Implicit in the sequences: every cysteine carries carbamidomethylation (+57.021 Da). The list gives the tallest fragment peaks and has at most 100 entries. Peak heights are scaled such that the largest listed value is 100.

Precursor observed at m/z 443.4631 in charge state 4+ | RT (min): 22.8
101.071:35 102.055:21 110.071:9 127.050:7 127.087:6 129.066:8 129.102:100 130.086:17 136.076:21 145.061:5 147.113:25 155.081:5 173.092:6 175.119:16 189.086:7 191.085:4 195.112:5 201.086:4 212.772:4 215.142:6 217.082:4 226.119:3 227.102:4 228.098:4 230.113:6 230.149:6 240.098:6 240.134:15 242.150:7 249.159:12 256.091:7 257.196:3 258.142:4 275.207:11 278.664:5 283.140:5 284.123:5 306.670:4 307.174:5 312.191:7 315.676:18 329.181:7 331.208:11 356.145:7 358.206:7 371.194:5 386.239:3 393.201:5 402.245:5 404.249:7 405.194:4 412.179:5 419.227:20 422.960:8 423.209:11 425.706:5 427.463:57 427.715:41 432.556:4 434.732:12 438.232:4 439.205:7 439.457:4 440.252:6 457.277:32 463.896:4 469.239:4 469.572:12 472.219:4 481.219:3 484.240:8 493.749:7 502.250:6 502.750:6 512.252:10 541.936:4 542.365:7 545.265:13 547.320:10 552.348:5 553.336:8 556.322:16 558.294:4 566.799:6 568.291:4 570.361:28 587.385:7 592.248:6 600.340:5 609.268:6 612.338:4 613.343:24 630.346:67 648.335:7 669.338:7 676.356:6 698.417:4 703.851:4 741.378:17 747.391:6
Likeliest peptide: M(+15.99)AEQYKEQAEKGNTK
Certainty: 99%
PTMs: oxidation on M1; Bond coverage: 10 of 14; Protein: Myosin-11 (Myh11, O08638); Residues: 1864-1878; Organism: Mus musculus; Observed mass: 1769.823 Da; Order taken from the database: A2-Q4, G12-T14
Peak identities: 101.071 [immonium Q]; 102.055 [immonium E]; 129.102 [y1-H2O]; 130.086 [y1-NH3]; 136.076 [immonium Y]; 147.113 [y1]; 155.081 [b2-CH4SO]; 173.092 [y3-NH3++]; 191.085 [a2]; 230.149 [y2-H2O]; 284.123 [b3-CH4SO]; 412.179 [b4-CH4SO]; 419.227 [y4]; 427.463 [precursor-CH4SO++++]; 427.715 [precursor-CH4SO++++ 13C]; 432.556 [y11+++]; 438.232 [y8++]; 439.205 [precursor-NH3++++]; 439.457 [precursor-NH3++++ 13C]; 493.749 [y9-H2O++]; 502.750 [y9++]; 541.936 [y14+++]; 547.320 [y5]; 558.294 [y10-NH3++]; 566.799 [y10++]; 648.335 [y11++]; 676.356 [y6]; 703.851 [y12-NH3++]; 747.391 [y7]
Likely also present: KTQVLQPEEKK [z=3] - 275.207 [y2]; 358.206 [b3]; 404.249 [y3]; 457.277 [b4]; 570.361 [b5]; 630.346 [y5]; 698.417 [b6]

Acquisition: The sample analysed here came from Mus musculus. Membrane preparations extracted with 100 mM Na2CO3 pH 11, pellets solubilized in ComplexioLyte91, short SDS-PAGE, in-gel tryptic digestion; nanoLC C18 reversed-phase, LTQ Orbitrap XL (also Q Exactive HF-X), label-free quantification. Conditions of this sample: genotype: wild type; material: bladder; extract: integral membrane fraction (carbonate-extracted); time: adult. The proteins had been digested by trypsin.